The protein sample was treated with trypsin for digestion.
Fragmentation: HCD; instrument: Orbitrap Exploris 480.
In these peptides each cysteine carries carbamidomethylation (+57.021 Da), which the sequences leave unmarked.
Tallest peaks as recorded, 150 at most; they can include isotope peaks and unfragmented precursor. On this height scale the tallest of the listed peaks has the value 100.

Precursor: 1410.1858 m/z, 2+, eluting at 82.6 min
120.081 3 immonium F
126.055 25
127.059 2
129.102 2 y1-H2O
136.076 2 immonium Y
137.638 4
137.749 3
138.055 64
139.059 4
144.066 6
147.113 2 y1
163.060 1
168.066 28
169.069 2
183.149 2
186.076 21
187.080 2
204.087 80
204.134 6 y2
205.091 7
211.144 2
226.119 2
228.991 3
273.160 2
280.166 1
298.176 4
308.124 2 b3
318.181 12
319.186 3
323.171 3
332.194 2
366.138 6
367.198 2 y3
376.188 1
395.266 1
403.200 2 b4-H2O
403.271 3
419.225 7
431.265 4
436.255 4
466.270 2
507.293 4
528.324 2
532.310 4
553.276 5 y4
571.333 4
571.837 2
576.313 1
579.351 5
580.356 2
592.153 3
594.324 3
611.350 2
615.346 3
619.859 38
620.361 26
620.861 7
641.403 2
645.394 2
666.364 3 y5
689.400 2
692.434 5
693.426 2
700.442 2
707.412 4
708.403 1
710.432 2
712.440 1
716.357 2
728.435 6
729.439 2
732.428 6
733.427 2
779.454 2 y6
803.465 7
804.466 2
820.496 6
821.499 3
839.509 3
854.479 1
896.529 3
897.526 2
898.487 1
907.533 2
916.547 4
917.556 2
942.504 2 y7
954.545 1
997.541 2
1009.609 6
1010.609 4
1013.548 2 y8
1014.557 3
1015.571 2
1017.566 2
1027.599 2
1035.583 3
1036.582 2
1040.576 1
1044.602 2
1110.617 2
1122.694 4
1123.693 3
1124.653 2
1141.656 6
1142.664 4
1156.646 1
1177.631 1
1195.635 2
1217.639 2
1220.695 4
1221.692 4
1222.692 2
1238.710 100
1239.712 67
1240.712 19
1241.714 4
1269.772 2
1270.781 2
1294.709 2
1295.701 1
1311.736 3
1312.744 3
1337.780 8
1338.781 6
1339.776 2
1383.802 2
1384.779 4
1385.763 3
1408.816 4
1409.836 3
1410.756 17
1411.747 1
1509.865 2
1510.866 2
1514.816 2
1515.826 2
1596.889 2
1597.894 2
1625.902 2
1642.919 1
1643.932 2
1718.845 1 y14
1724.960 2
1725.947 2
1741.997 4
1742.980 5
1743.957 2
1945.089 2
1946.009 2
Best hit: GYSIFDLASFSNFEEVAYLLWYGK (prob. 0.90)
PTMs: none
Calculated mass: 2818.3530 Da
Error: +1.4 ppm
Intensity explained: 4%
Measured neutral mass: 2818.357 Da
Residues whose order the peaks leave open: G1-S3, I4-F10, S11-V16